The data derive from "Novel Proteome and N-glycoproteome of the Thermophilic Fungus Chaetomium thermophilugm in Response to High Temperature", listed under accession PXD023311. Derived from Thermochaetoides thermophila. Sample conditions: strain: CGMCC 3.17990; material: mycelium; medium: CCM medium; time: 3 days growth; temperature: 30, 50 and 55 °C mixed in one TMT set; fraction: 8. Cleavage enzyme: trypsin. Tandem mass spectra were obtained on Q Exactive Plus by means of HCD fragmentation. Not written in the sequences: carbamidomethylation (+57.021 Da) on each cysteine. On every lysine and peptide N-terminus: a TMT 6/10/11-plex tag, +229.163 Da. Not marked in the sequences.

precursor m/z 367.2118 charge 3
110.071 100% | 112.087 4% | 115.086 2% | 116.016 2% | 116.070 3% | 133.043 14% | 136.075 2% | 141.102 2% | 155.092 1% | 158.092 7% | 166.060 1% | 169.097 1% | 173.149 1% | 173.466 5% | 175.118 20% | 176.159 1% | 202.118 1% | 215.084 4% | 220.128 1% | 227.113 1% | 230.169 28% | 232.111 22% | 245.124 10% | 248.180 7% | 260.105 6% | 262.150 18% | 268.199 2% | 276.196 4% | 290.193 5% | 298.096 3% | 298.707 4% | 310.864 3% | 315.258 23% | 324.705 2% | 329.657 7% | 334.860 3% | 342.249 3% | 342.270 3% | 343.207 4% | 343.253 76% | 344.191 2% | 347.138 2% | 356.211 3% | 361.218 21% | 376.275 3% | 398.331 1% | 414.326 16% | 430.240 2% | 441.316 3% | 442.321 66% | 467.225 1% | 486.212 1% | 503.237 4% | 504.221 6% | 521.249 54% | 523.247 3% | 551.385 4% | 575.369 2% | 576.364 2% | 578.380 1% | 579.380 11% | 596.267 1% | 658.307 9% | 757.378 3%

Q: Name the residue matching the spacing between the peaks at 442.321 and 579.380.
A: For a gap of 137.059, the match is histidine (H), with residue mass 137.059.

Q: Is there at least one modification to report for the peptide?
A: No, nothing to report.

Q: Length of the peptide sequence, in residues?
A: 7 residues in total.

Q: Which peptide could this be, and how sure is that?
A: LVHCVSR (confidence 99%)

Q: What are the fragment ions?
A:
175.12  y1 +R
262.15  y2 +S
361.22  y3 +V
521.25  y4 +C
658.31  y5 +H
329.66  y5++
757.38  y6 +V
343.25  b1 +L
442.32  b2 +V
579.38  b3 +H
290.19  b3++
158.09  y1-NH3
245.12  y2-NH3
343.21  y3-H2O
344.19  y3-NH3
503.24  y4-H2O
504.22  y4-NH3
315.26  a1
414.33  a2
551.39  a3
232.11  int CV-CO
260.11  int CV
298.10  int HC
347.14  int CVS
110.07  immonium H
112.09  immonium R-NH3
133.04  immonium C(cam)
230.17  cleaved tag

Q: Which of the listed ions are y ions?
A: y1, y2, y3, y4, y5 and y6.

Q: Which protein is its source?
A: Elongation factor 1-alpha (CTHT_0042620, G0SAK6, Chaetomium thermophilum), residues 604 to 610.